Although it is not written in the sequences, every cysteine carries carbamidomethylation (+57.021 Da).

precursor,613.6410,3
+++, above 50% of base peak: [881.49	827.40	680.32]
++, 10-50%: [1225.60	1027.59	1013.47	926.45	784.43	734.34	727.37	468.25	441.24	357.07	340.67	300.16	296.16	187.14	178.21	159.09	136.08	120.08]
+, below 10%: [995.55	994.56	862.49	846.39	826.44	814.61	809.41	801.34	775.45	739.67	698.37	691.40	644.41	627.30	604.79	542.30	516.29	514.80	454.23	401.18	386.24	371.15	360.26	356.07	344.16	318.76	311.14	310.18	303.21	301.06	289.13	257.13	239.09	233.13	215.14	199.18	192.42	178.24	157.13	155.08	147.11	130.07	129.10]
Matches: {"TLQQAGQVWFPDSAYK": "99%"}
Chemical formula: C85H123N21O25; Theoretical neutral mass: 1837.8999 Da; Precursor mass error: +0.7 ppm; Intensity explained: 48%
Annotation: y6 at 680.32; y7 at 827.40; imm. W at 159.09; internal LQQA at 441.24; y8 at 1013.47; imm. F at 120.08; y6 2+ at 340.67; a2 at 187.14; imm. Y at 136.08; y4 at 468.25; b7 at 727.37; b8 at 826.44; internal QQ at 257.13; b2 at 215.14; b8-NH3 at 809.41; y2 at 310.18; b4-NH3 at 454.23; y1 at 147.11; b5 at 542.30; y1-H2O at 129.10; internal PDSA at 371.15

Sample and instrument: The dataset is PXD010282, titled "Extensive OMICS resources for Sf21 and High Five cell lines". Species in the dataset: Spodoptera frugiperda and Trichoplusia ni. Sample conditions: strain: High Five; material: cells; extract: tryptic peptides, high pH reversed-phase prefractionated; method: MaxQuant Andromeda peak list, HCD FTMS. The enzyme used for digestion was trypsin. Where isotope peaks gave a fragment's charge, it was converted to its singly charged m/z.